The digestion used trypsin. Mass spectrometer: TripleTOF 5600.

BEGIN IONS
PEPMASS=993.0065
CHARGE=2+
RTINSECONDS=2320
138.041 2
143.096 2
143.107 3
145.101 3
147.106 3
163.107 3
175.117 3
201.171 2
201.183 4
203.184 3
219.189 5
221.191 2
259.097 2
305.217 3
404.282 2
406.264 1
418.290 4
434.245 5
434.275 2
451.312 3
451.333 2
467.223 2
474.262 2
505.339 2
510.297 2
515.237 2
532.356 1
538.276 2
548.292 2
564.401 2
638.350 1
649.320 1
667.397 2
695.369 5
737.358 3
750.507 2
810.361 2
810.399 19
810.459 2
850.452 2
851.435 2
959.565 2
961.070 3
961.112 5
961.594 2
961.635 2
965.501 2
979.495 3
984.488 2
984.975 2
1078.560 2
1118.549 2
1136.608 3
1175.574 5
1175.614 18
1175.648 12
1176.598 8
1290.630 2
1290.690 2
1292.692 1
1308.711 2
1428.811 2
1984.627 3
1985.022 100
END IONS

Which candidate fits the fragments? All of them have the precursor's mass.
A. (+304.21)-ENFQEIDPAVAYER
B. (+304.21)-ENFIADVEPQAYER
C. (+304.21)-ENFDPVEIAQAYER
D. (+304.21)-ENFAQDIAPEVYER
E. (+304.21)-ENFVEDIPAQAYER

(C)
The b and y ions that match come to 5 for A, 5 for B, 11 for C, 5 for D and 6 for E.

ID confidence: 0.99
Peak annotations:
  810.40 b4
  1175.61 y10
  695.37 b3
  979.50 y8
  737.36 y6
  175.12 y1
  984.49 precursor-NH3++
  548.29 b2
  850.45 y7
  1290.63 y11
  1078.56 y9
  467.22 y3
  1118.55 b7-NH3
  510.30 internal PVEIA
  406.26 a1
  638.35 internal PVEIAQ